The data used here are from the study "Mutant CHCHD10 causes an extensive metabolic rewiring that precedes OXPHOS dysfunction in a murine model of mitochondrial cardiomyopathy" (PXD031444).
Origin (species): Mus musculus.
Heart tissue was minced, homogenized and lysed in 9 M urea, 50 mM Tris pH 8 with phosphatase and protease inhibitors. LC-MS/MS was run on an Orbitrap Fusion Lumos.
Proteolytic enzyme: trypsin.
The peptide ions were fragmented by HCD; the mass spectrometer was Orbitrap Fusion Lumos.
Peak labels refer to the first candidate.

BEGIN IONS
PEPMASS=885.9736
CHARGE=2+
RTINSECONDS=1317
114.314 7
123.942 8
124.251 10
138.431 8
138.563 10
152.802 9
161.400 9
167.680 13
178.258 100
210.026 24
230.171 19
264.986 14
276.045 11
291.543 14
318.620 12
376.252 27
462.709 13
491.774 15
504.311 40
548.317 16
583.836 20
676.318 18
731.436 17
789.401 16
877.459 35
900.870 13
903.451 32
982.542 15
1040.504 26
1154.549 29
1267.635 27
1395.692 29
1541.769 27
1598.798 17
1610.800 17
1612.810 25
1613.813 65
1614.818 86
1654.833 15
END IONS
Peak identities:
676.318  y(6)
789.401  y(7)
903.451  y(8)
1040.504  y(9)
1154.549  y(10)
1267.635  y(11)
1395.692  y(12)
376.252  b(1)
504.311  b(2)
731.436  b(4)
982.542  b(6)
491.774  b(6)^2
548.317  b(7)^2
583.836  b(8)^2
877.459  parent-NH3^2
Plausible peptides:
1. (tmtpro)-AQINHNIAMQNGR, probability 0.99
Modified residues: a TMTpro tag on the N-terminus; Monoisotopic mass: 1769.9280 Da; Explained intensity: 40%; Cleavages seen: 8 of 12; Organism: Mus musculus; Observed mass: 1769.933 Da; Order not shown by the fragments: M9-R13